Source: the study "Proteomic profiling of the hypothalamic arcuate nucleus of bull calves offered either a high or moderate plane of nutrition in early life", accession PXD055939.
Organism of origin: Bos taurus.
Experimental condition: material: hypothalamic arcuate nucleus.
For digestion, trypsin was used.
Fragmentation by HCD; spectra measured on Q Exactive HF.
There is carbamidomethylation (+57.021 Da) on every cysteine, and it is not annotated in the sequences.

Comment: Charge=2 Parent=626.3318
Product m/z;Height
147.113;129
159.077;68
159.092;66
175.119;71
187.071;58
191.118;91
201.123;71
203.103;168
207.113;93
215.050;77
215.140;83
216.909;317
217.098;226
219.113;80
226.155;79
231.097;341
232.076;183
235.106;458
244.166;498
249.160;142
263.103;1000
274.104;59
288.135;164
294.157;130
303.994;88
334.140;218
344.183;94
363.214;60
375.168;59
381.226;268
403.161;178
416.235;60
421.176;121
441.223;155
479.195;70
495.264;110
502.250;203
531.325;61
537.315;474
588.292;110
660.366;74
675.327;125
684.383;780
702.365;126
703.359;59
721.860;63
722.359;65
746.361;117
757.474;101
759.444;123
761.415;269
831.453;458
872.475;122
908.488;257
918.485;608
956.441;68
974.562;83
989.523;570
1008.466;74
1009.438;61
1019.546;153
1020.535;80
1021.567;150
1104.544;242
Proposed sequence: TELFTEVASVR 0.90
PTMs: none
Monoisotopic mass: 1250.6507 Da
Source protein: Ankyrin 2 (ANK2, A0AAA9T728)
Location: 2546-2556
Taxon: Bos taurus
Order not shown by the fragments: T1-E2, V7-V10
Ion assignments: 175.119 = y1; 531.325 = y5; 660.366 = y6; 761.415 = y7; 908.488 = y8; 1021.567 = y9; 231.097 = b2; 344.183 = b3; 203.103 = a2